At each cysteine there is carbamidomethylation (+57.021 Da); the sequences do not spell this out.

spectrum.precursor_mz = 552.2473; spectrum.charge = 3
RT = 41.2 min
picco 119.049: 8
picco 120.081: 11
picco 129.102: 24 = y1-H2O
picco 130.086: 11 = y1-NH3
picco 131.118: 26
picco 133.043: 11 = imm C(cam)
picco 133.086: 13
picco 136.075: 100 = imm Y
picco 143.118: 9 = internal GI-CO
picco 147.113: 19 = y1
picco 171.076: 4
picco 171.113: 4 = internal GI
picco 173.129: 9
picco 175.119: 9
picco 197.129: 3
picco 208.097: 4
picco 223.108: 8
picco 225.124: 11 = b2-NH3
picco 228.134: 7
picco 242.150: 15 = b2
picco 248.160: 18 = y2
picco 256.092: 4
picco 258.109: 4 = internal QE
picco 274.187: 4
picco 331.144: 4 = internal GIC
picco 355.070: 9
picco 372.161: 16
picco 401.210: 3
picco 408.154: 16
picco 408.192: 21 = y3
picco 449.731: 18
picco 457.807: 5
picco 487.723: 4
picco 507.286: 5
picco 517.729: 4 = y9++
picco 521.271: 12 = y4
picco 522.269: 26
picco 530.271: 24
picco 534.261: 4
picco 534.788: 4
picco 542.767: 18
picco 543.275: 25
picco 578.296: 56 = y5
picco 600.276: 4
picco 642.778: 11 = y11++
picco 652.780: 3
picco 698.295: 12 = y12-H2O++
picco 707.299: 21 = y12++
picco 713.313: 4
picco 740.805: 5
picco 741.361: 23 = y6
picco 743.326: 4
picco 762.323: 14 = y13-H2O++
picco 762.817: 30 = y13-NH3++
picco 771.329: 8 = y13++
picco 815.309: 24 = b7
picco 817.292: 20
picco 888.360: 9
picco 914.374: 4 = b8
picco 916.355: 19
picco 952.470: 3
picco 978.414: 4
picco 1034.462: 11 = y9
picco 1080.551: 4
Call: IQESYGDVYGICTK and a sodium ion in place of a proton (+21.982 Da), position not fixed by the fragments
P(correct): 0.90
Species: Mus musculus

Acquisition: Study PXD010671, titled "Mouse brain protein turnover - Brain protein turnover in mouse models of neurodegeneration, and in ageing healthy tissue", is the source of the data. The analysed material came from Mus musculus. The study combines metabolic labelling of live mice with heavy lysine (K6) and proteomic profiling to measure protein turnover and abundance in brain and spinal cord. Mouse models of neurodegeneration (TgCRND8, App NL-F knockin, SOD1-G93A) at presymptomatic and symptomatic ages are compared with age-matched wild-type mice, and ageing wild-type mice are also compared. Digest: trypsin. Fragmentation was carried out by HCD, with Q Exactive as the instrument.